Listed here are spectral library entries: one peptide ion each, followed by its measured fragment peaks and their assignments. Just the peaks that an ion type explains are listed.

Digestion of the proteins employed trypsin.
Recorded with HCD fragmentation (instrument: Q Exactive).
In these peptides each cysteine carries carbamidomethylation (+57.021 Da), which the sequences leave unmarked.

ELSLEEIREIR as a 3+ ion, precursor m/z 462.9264
m/z 572.820, Int. 100 y9^2 | m/z 472.762, Int. 78 y7^2 | m/z 173.128, Int. 51 internal-LS-CO | m/z 215.139, Int. 46 a2 | m/z 288.203, Int. 41 y2 | m/z 529.304, Int. 32 y8^2 | m/z 175.119, Int. 29 y1 | m/z 343.719, Int. 28 y5^2 |
m/z 408.240, Int. 19 y6^2 | m/z 201.123, Int. 16 internal-LS | m/z 102.055, Int. 14 a1 | m/z 225.123, Int. 11 b2-H2O | m/z 243.134, Int. 7 b2 | m/z 312.156, Int. 7 b3-H2O | m/z 563.815, Int. 7 y9-H2O^2 | m/z 927.490, Int. 6 y7-NH3 |
m/z 399.234, Int. 5 y3-H2O | m/z 556.320, Int. 5 y4-NH3 | m/z 158.092, Int. 5 y1-NH3 | m/z 798.447, Int. 5 y6-NH3
ID confidence: 99%

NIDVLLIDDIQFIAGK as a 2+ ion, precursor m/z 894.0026
m/z 343.161, Int. 100 b3 | m/z 228.134, Int. 87 b2 | m/z 200.139, Int. 78 a2 | m/z 442.229, Int. 48 b4 | m/z 275.171, Int. 35 y3 | m/z 1119.603, Int. 34 y10 | m/z 1006.519, Int. 31 y9 | m/z 1232.686, Int. 28 y11 |
m/z 328.186, Int. 27 internal-IDV | m/z 555.315, Int. 24 b5 | m/z 1345.771, Int. 23 y12 | m/z 535.323, Int. 21 y5 | m/z 204.134, Int. 21 y2 | m/z 388.254, Int. 19 y4 | m/z 215.102, Int. 16 internal-DV | m/z 441.271, Int. 15 internal-IDVL |
m/z 129.102, Int. 15 y1-H2O | m/z 414.235, Int. 14 a4 | m/z 201.123, Int. 14 internal-ID-CO | m/z 668.397, Int. 13 b6 | m/z 344.145, Int. 13 internal-IDD | m/z 242.150, Int. 12 internal-IQ | m/z 326.134, Int. 12 b3-NH3 | m/z 776.464, Int. 12 y7 |
m/z 211.108, Int. 11 b2-NH3 | m/z 663.382, Int. 11 y6 | m/z 229.118, Int. 11 internal-ID | m/z 457.228, Int. 11 internal-LIDD | m/z 227.175, Int. 11 internal-LL | m/z 891.494, Int. 11 y8
ID confidence: 99%